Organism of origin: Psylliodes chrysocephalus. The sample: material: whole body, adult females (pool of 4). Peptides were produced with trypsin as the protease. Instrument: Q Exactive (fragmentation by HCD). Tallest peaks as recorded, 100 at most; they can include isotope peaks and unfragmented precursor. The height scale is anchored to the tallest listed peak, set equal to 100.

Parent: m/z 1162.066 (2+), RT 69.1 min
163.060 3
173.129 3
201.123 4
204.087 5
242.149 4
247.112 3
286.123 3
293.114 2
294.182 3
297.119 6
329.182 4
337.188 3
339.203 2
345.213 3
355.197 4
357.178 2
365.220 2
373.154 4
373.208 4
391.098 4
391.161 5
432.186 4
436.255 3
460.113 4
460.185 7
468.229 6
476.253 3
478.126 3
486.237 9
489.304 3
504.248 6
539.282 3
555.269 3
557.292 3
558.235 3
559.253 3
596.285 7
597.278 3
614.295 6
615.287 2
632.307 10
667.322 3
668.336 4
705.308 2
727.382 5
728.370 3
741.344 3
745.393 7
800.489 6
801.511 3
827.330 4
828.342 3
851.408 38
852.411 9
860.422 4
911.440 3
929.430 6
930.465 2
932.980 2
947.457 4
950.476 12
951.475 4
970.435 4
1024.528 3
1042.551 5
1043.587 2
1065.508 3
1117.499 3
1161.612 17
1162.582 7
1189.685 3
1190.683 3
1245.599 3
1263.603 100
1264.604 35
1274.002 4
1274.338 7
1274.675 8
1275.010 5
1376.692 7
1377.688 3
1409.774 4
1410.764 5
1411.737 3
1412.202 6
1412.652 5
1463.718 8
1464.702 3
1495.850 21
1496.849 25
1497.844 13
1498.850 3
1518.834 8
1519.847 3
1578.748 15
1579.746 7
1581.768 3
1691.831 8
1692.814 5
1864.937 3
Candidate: ATMSLQIDSIPTDVPSAC[Carbamidomethyl]AAFK
Est. probability: 0.99
Modified residues: carbamidomethylation on C18; Elemental formula: C100H163N25O34S2; Intensity explained: 56%; Species: Psylliodes chrysocephalus; Measured neutral mass: 2322.117 Da
Explained peaks: [(173.13, "internal SL-CO"), (201.12, "internal SL"), (242.15, "internal LQ"), (286.12, "b3-H2O"), (294.18, "y2"), (329.18, "internal SLQ"), (355.20, "internal VPSA"), (357.18, "internal QID"), (365.22, "y3"), (373.15, "b4-H2O"), (391.16, "b4"), (436.26, "y4"), (476.25, "a5"), (486.24, "b5-H2O"), (504.25, "b5"), (558.24, "internal PSAC[Carbamidomethyl]AA"), (596.29, "y5"), (614.30, "b6-H2O"), (615.29, "b6-NH3"), (632.31, "b6"), (667.32, "y6"), (727.38, "b7-H2O"), (728.37, "b7-NH3"), (745.39, "b7"), (851.41, "y8"), (852.41, "y8 M+1"), (860.42, "b8"), (929.43, "b9-H2O"), (947.46, "b9"), (950.48, "y9"), (951.48, "y9 M+1"), (1065.51, "y10"), (1245.60, "y12-H2O"), (1263.60, "y12"), (1264.60, "y12 M+1"), (1376.69, "y13"), (1377.69, "y13 M+1"), (1463.72, "y14"), (1578.75, "y15"), (1579.75, "y15 M+1"), (1691.83, "y16")]